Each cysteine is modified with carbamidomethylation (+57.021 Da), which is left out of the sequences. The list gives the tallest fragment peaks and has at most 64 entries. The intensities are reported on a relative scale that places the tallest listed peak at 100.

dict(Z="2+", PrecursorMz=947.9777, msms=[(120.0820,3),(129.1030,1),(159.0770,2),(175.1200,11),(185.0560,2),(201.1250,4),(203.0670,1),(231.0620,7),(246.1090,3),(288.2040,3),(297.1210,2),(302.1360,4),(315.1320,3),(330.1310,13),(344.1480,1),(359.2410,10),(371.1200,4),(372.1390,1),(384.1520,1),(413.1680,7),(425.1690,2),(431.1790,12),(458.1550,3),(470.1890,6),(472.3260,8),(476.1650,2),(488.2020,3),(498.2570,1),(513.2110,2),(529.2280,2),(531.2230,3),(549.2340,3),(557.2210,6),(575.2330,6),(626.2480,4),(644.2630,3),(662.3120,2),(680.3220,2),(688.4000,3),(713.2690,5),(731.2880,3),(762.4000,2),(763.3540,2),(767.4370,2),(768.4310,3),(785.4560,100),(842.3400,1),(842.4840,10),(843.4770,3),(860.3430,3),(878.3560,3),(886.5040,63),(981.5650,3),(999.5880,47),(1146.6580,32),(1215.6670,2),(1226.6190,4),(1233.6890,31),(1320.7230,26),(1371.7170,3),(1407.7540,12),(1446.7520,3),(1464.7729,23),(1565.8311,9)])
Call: DDVTGSSSFLTPSEIAIR
Confidence in the match: almost certain
Monoisotopic mass: 1893.9320 Da | Precursor mass error: +4.7 ppm | Explained intensity: 85% | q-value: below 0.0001 | Protein: Indole glucosinolate O-methyltransferase 5 (IGMT5, Q9SRD4) | Protein positions: 50-67 | Taxon: Arabidopsis thaliana
Peak assignments: 120.0820 = immonium F; 159.0770 = int. TG; 175.1200 = y1; 201.1250 = int. VT; 203.0670 = a2; 231.0620 = b2; 246.1090 = int. TGS; 288.2040 = y2; 302.1360 = a3; 330.1310 = b3; 359.2410 = y3; 413.1680 = b4-H2O; 431.1790 = b4; 470.1890 = b5-H2O; 472.3260 = y4; 488.2020 = b5; 498.2570 = int. PSEIA; 557.2210 = b6-H2O; 575.2330 = b6; 688.4000 = y6; 731.2880 = b8-H2O; 767.4370 = y7-H2O; 768.4310 = y7-NH3; 785.4560 = y7; 878.3560 = b9-H2O; 886.5040 = y8; 999.5880 = y9; 1146.6580 = y10; 1233.6890 = y11; 1320.7230 = y12; 1407.7540 = y13; 1446.7520 = y14-H2O; 1464.7729 = y14; 1565.8311 = y15

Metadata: The specimen is from Arabidopsis thaliana. Sample details: strain: Col-0; genotype: wild type; material: seedlings (cotyledons); treatment: lincomycin; time: 6 days after sowing; extract: soluble protein fraction. The digesting enzyme was trypsin. Run on Q Exactive.